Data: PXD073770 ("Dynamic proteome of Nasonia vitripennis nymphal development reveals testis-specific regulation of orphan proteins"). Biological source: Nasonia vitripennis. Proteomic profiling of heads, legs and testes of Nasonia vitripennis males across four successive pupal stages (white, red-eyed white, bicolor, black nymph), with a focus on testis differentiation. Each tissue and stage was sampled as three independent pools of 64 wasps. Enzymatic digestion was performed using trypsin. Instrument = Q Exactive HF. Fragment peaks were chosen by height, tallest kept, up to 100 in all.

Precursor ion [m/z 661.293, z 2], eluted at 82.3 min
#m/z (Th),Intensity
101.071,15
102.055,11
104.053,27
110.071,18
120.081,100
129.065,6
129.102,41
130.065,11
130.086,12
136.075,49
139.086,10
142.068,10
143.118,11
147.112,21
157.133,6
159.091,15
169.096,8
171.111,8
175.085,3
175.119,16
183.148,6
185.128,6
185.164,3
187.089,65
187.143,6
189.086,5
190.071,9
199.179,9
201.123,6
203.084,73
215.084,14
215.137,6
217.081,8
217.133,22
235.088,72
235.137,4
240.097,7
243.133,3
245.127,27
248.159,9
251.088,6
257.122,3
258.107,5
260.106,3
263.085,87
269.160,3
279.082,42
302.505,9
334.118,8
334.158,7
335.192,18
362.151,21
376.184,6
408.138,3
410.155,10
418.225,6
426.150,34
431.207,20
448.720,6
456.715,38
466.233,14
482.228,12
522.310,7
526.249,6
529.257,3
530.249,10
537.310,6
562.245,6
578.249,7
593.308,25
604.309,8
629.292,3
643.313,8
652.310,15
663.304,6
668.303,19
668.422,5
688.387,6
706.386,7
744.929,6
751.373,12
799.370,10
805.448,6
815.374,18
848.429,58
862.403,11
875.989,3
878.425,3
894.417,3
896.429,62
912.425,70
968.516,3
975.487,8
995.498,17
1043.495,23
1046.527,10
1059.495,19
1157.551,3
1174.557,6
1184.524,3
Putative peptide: MMFPFWM[Oxidation]STK
Probability: 80%
Other possibilities: M[Oxidation]MFPFWMSTK - 15%
Positional isomers that this scan does not fully resolve.
Protein match: Uncharacterized protein (A0A7M7TCF4)
Explained peaks (top candidate): 147.112 (y1), 248.159 (y2), 335.192 (y3), 482.228 (y4), 668.303 (y5), 815.374 (y6), 912.425 (y7), 456.715 (y7 2+), 1059.495 (y8), 530.249 (y8 2+), 263.085 (b2), 410.155 (b3), 129.102 (y1-H2O), 130.086 (y1-NH3), 418.225 (y4-CH4SO), 604.309 (y5-CH4SO), 751.373 (y6-CH4SO), 848.429 (y7-CH4SO), 894.417 (y7-H2O), 995.498 (y8-CH4SO), 629.292 (prec-CH4SO 2+), 431.207 (internal PFW), 104.053 (imm(M)), 120.081 (imm(F)), 159.091 (imm(W))